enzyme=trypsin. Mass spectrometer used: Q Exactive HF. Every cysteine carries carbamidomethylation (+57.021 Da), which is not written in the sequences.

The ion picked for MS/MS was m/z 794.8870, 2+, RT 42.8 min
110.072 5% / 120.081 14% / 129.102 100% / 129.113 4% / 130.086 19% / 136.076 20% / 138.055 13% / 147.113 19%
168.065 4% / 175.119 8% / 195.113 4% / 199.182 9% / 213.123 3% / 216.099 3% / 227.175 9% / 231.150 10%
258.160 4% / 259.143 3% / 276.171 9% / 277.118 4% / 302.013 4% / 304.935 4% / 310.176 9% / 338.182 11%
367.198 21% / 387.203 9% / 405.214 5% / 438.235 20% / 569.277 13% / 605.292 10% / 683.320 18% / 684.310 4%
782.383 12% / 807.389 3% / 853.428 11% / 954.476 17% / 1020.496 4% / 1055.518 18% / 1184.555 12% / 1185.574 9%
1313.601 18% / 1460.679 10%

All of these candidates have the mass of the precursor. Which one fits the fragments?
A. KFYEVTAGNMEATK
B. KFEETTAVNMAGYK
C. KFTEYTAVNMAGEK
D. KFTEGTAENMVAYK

B (KFEETTAVNMAGYK). For the b and y ions, the match counts are 4 for A, 17 for B, 5 for C and 5 for D.

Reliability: 99%
Ion assignments: y1 at 147.11 | y2 at 310.18 | y3 at 367.20 | y4 at 438.24 | y5 at 569.28 | y6 at 683.32 | y7 at 782.38 | y8 at 853.43 | y9 at 954.48 | y10 at 1055.52 | y11 at 1184.56 | y12 at 1313.60 | y13 at 1460.68 | b2 at 276.17 | b3 at 405.21 | b7 at 807.39 | b9 at 1020.50 | y1-18 at 129.10 | y1-17 at 130.09 | b2-18 at 258.16 | b2-17 at 259.14 | b3-18 at 387.20 | int(FE) at 277.12 | imm F at 120.08 | imm Y at 136.08